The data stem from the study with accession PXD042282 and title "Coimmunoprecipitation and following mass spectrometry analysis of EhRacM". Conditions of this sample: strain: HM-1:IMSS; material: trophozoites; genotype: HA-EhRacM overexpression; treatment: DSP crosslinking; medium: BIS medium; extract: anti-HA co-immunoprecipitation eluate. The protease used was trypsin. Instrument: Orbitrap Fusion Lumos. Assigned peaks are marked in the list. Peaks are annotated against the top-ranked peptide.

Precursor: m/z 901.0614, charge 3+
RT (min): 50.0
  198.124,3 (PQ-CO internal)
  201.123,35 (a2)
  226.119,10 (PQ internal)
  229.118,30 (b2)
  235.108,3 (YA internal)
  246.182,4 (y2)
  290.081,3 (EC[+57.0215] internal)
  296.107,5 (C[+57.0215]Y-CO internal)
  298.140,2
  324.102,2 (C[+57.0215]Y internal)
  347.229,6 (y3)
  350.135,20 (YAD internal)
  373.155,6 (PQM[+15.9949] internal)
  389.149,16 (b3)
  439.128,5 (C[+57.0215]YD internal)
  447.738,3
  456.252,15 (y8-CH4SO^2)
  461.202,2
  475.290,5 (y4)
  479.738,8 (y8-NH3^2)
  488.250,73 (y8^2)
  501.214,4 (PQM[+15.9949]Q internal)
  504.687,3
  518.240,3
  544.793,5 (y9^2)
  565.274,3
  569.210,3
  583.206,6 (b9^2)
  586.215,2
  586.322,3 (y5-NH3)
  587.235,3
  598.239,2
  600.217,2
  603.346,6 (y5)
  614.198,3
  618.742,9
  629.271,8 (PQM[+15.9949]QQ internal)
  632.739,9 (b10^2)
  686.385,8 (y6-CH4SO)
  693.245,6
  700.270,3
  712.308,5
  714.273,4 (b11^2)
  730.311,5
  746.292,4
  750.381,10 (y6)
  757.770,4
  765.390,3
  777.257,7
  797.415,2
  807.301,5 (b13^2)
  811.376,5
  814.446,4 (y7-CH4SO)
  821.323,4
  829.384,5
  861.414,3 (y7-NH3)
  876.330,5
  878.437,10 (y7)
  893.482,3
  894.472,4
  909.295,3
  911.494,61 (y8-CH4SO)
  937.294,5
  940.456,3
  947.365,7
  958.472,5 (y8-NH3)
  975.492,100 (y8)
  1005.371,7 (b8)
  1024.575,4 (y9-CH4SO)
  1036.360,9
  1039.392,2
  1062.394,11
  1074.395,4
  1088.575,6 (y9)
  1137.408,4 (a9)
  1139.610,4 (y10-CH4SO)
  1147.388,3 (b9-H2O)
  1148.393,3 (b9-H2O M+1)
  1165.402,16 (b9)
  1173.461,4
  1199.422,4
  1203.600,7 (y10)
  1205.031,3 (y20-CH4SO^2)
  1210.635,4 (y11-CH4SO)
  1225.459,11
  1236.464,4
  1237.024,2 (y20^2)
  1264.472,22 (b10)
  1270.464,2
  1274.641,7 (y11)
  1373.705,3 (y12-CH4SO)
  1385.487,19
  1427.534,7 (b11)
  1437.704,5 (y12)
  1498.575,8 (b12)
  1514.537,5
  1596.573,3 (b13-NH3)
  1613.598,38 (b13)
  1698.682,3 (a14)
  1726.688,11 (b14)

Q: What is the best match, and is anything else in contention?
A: VEC[+57.0215]YDSNHC[+57.0215]VYADIPQM[+15.9949]QQTVK [near certain, 99%]

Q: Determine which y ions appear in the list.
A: y2, y3, y4, y5, y6, y7, y8, y9, y10, y11, y12 and y20.

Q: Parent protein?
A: Uncharacterized protein (EHI_050520, C4LTS5), residues 168 to 189.

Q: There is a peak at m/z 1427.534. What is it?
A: m/z 1427.534: b11, the first 11 residues (VECYDSNHCVY), charge 1+.

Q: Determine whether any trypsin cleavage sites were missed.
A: It has none.